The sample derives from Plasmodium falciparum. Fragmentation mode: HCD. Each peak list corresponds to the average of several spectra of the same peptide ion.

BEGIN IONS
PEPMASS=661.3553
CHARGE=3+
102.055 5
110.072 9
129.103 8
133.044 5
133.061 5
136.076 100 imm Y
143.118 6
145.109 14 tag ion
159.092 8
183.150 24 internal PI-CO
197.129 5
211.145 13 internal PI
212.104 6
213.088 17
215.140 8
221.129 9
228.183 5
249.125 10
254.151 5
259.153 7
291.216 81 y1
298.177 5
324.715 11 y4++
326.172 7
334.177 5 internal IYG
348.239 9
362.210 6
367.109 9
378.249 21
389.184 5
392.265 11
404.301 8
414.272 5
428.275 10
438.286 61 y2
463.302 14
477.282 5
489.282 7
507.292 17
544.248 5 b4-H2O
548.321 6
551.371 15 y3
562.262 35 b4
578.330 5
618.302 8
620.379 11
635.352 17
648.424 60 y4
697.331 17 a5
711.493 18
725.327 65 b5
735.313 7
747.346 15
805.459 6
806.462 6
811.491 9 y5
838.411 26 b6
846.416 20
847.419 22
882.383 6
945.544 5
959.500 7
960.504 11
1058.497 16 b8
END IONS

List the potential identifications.
(+144.10)-DTSNYIYGLYPIFK(+144.10)
How sure: almost certain

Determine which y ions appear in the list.
y1, y2, y3, y4 and y5.

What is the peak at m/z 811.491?
The signal at m/z 811.491 corresponds to y5, namely the last 5 residues (YPIFK), charge 1+.

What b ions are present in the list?
b4, b5, b6 and b8.